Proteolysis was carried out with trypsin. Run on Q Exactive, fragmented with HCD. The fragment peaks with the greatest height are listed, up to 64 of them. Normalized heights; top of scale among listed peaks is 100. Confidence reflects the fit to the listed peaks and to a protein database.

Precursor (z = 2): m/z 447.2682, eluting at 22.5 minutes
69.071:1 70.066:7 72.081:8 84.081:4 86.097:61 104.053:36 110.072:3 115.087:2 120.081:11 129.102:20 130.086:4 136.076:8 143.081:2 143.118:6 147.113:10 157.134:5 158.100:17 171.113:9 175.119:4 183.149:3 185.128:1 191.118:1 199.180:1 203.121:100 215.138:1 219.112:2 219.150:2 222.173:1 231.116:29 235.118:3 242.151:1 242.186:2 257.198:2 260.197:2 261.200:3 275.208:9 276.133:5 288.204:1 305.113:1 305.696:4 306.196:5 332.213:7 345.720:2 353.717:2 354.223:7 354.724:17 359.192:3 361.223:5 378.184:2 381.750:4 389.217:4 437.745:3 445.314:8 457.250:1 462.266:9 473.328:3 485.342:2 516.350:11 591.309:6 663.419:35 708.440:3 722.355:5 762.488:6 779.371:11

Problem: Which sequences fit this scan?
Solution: MVFAGLKK
Estimated confidence: firm

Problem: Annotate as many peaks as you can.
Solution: imm. V at 72.081, imm. K-NH3 at 84.081, imm. L/I at 86.097, imm. M at 104.053, imm. F at 120.081, y1-H2O at 129.102, y1-NH3 at 130.086, int. GL-CO at 143.118, y1 at 147.113, int. GL at 171.113, int. FA-CO at 191.118, a2 at 203.121, int. FA at 219.112, b2 at 231.116, int. AGL at 242.151, int. LK at 242.186, y2-H2O at 257.198, y2 at 275.208, int. FAG at 276.133, y6++ at 332.213, b3 at 378.184, y7++ at 381.750, int. FAGL at 389.217, y4 at 445.314, y5 at 516.350, y6 at 663.419, y7 at 762.488